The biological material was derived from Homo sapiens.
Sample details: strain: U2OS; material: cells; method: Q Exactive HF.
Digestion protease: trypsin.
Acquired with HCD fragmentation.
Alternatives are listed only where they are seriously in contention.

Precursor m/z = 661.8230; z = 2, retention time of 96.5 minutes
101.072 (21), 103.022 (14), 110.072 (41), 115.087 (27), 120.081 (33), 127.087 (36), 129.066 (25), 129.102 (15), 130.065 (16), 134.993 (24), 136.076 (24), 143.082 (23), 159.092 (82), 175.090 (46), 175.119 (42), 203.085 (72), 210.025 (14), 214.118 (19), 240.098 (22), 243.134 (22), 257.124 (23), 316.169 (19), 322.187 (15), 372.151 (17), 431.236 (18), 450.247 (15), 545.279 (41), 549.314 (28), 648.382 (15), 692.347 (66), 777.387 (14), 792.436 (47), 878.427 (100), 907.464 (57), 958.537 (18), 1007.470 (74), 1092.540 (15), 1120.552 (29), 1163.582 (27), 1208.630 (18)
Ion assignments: 175.119 y1 +R, 431.236 y3 +QQ, 545.279 y4 +N, 692.347 y5 +F, 878.427 y6 +W, 1007.470 y7 +E, 1120.552 y8 +L, 203.085 b2 +AM, 316.169 b3 +L, 175.090 a2, 243.134 internal LE, 257.124 internal QQ, 101.072 imm(Q), 120.081 imm(F), 159.092 imm(W)
Candidate: AMLEWFNQQR (prob. 0.99)
Mods: none
Precursor mass error: +5.8 ppm
Explained intensity: 54%
Backbone bonds with an ion: 7 of 9
Protein match: Jerky protein homolog-like (JRKL, Q9Y4A0)
Species: Homo sapiens
Precursor neutral mass: 1321.631 Da